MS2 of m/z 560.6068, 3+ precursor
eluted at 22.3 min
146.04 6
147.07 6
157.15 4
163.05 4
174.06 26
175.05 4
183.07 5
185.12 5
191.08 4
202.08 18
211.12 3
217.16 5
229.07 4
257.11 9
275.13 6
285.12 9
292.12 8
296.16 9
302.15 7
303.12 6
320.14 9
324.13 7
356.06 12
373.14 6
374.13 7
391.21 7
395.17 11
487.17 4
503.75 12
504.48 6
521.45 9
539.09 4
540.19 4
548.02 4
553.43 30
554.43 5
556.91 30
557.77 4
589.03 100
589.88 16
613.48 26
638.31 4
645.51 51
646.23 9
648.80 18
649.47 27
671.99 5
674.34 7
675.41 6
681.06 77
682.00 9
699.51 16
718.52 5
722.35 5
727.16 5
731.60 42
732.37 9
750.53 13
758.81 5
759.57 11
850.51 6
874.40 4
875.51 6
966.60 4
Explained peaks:
395.17 y3 +TM[+15.9949]K
638.31 y5 +QD
850.51 y7 +PD
503.75 y8++ +R
553.43 y9++ +V
589.03 y10++ +A
645.51 y11++ +L
681.06 y12++ +A
731.60 y13++ +T
320.14 b2 +W[+31.9898]T
391.21 b3 +A
674.34 b6 +LAV
302.15 b2-H2O
373.14 b3-H2O
191.08 a1
292.12 a2
Top candidate: W[+31.9898]TALAVRPDQDTM[+15.9949]K [strong, 90%]
Backbone bonds with an ion: 9 of 13 | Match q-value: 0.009 | Protein: Glucanase (Ccel_0732, B8I7V4) | Protein's organism: Ruminiclostridium cellulolyticum

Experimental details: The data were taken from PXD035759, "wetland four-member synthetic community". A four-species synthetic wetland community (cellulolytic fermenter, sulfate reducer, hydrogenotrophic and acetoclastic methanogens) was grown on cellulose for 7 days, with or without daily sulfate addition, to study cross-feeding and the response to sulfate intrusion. The sample: organism: Ruminiclostridium cellulolyticum + Desulfovibrio vulgaris + Methanospirillum hungatei + Methanosaeta concilii; strain: H10 + Hildenborough + JF-1 + GP6; material: cells (quad-culture cell pellet); medium: modified VM medium with 10 g/L cellulose. enzyme=trypsin. Tandem mass spectra were obtained on LTQ Orbitrap Elite by means of HCD fragmentation. Fragment m/z values are accurate only to about 0.5.